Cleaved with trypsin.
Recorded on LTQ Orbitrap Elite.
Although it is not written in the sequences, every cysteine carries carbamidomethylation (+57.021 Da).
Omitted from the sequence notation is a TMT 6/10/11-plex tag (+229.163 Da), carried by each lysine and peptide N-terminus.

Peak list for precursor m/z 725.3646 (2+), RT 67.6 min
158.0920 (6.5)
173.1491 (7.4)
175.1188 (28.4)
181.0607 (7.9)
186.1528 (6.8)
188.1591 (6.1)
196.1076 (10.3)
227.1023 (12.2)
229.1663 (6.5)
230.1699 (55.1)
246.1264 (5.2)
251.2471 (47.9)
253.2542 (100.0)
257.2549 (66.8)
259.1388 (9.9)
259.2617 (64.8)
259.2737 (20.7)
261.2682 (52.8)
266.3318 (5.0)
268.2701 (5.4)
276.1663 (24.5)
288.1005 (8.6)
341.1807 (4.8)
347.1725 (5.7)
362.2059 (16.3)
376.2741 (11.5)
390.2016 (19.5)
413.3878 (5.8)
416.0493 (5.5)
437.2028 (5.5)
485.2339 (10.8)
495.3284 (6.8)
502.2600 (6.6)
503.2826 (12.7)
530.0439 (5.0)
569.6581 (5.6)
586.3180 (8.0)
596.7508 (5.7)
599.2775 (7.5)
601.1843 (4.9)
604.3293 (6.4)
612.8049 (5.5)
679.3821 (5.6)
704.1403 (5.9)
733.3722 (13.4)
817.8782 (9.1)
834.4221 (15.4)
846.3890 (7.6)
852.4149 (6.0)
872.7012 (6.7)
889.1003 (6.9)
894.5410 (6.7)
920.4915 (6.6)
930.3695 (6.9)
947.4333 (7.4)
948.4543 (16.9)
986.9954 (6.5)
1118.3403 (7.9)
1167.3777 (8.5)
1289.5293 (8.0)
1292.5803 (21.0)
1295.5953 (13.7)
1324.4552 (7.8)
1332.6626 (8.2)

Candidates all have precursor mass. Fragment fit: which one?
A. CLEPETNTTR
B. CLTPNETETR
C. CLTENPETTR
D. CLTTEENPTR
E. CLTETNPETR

Answer: E
For the b and y ions, the match counts are 5 for A, 7 for B, 8 for C, 8 for D and 11 for E.

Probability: 99%
Explained peaks: [(230.1699, "whole tag"), (175.1188, "y1"), (276.1663, "y2"), (390.2016, "b1"), (948.4543, "b6"), (362.2059, "a1"), (834.4221, "b5"), (733.3722, "b4"), (503.2826, "b2"), (485.2339, "y4-NH3"), (259.1388, "y2-NH3"), (586.3180, "b3-H2O"), (846.3890, "y7"), (599.2775, "y5-NH3"), (947.4333, "y8"), (502.2600, "y4"), (158.0920, "y1-NH3"), (604.3293, "b3")]